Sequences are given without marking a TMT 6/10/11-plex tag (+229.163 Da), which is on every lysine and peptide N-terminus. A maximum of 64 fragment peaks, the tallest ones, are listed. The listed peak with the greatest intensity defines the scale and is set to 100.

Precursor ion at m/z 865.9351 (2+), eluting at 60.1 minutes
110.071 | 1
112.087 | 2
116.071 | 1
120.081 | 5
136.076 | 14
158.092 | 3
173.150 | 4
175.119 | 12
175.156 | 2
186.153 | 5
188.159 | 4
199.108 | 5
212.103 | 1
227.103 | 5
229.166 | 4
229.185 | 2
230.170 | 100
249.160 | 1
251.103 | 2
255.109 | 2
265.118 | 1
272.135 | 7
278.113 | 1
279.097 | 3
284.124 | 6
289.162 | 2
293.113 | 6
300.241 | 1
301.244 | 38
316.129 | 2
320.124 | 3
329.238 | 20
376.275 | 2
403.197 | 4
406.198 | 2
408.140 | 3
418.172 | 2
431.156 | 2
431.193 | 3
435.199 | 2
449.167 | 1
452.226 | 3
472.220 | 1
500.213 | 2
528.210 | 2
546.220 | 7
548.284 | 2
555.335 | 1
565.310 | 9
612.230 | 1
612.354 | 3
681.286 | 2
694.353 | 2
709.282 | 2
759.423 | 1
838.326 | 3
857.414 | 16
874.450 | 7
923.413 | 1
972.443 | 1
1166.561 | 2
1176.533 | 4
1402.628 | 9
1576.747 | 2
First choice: VPEGFDYELYNR (confidence 0.99)
Mods: only the fixed ones
Chemical formula: C77[13C]4H116N17[15N]O24
Error: +2.4 ppm
Explained intensity: 85%
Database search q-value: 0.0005
Neutral mass: 1729.856 Da
Stretches of unproven order: P2-E3
Identified fragments:
230.17	tag ion
301.24	a_1
329.24	b_1
857.41	y_6
136.08	Y immonium
175.12	y_1
1402.63	y_11
565.31	y_4
546.22	int PEGFD
272.14	y_2-NH3
874.45	b_6
284.12	int PEG
293.11	int YE
199.11	int PE-CO
227.10	int PE
120.08	F immonium
1176.53	y_9
452.23	y_3
612.35	b_4
408.14	int DYE
320.12	int GFD
431.19	int PEGF
279.10	int DY
158.09	y_1-NH3
289.16	y_2
112.09	R-NH3 immonium
406.20	int YEL
694.35	y_5
1166.56	b_8
435.20	y_3-NH3
251.10	int DY-CO
709.28	int PEGFDY
548.28	y_4-NH3
555.34	b_3
972.44	y_7
278.11	int YN
449.17	int EGFD
759.42	b_5
265.12	int YE-CO

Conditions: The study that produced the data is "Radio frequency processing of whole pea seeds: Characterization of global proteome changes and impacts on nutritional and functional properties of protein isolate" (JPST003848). The sample material stems from Lathyrus oleraceus subsp. oleraceus. Sample details: material: seed protein isolate. Proteins were cut into peptides with trypsin. Precursors were fragmented using HCD; instrument: Q Exactive.